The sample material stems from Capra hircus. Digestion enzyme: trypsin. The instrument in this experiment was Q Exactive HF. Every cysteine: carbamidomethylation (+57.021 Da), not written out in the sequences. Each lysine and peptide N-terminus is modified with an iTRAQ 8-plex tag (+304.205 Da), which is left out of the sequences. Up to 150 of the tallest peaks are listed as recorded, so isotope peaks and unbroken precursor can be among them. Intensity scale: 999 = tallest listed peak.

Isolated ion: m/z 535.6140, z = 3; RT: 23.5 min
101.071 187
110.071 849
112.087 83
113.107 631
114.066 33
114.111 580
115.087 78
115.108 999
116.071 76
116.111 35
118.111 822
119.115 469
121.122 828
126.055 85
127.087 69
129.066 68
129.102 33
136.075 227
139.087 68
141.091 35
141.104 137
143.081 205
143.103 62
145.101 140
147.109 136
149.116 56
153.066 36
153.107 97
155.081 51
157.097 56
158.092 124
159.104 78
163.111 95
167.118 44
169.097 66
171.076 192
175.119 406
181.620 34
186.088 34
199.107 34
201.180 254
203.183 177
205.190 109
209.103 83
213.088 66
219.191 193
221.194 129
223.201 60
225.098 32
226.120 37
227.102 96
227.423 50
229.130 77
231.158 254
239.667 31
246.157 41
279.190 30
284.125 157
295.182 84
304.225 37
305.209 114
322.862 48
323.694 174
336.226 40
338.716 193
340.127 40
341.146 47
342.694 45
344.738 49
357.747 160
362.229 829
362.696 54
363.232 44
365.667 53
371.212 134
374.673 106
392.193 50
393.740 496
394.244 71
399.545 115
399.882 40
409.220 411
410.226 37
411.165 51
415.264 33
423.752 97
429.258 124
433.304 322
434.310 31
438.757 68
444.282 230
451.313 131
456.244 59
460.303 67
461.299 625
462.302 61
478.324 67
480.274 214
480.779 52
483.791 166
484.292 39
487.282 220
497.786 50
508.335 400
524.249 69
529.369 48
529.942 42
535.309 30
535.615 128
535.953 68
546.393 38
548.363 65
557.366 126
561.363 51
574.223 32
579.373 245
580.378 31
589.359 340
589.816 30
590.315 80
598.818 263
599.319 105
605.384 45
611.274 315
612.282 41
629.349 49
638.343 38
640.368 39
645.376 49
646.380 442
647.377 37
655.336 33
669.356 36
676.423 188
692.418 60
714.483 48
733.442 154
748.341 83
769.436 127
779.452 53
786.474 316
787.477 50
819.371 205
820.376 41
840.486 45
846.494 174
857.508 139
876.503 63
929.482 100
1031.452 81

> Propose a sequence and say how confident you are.
RLPDAHSDYAR
Probability: 0.90

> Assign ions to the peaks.
- y1, 175.119
- y2, 246.157
- y3, 409.220
- y4, 524.249
- y5, 611.274
- y6, 748.341
- y6^2, 374.673
- y7, 819.371
- y9, 1031.452
- b1^2, 231.158
- b3^2, 336.226
- b4, 786.474
- b4^2, 393.740
- b5, 857.508
- b5^2, 429.258
- b6^2, 497.786
- b8^2, 598.818
- y1-17, 158.092
- y2-17, 229.130
- y3-17, 392.193
- y6-18^2, 365.667
- b2-17, 557.366
- b2-17^2, 279.190
- b4-17, 769.436
- b5-17, 840.486
- b8-18^2, 589.816
- b8-17^2, 590.315
- a2, 546.393
- parent-17^3, 529.942
- parent^3, 535.615
- internal PDA, 284.125
- internal HSD, 340.127
- immonium H, 110.071
- immonium R-17, 112.087
- immonium Y, 136.075
- reporter, 113.107
- reporter, 114.111
- reporter, 115.108
- reporter, 116.111
- reporter, 118.111
- reporter, 119.115
- reporter, 121.122
- b4^2+i, 394.244
- y3+i, 410.226
- parent^3+i, 535.953
- b8^2+i, 599.319
- y5+i, 612.282
- b4+i, 787.477
- y7+i, 820.376

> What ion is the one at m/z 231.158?
The ion observed at m/z 231.158 is b1^2. It represents the first residue (R), charge 2+.

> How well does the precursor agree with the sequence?
The m/z should be 535.6197 in theory, so the error is -10.7 ppm.